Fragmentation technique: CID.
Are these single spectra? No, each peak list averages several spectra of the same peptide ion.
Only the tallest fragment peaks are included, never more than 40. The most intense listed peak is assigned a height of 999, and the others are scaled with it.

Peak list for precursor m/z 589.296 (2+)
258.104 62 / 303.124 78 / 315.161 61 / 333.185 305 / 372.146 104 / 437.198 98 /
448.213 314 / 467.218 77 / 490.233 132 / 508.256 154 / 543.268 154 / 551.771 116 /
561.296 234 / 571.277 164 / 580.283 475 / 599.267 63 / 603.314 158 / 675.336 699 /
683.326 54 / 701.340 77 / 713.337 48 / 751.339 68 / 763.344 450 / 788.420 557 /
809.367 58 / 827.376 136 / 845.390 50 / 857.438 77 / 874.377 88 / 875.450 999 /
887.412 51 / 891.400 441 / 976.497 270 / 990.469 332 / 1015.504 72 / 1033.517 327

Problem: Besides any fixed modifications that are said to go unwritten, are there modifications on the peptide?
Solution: None.

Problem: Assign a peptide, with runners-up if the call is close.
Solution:
1) GSGTSLNLDWK	99%

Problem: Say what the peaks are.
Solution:
333.185 → y2
448.213 → y3
561.296 → y4
675.336 → y5
788.420 → y6
875.450 → y7
976.497 → y8
1033.517 → y9
303.124 → b4
845.390 → b9
857.438 → y7-H2O
1015.504 → y9-H2O
508.256 → y9-H2O++
551.771 → y10-H2O++
372.146 → b5-H2O
599.267 → b7-H2O
713.337 → b8-NH3
827.376 → b9-H2O
580.283 → p-H2O++
315.161 → int. SLN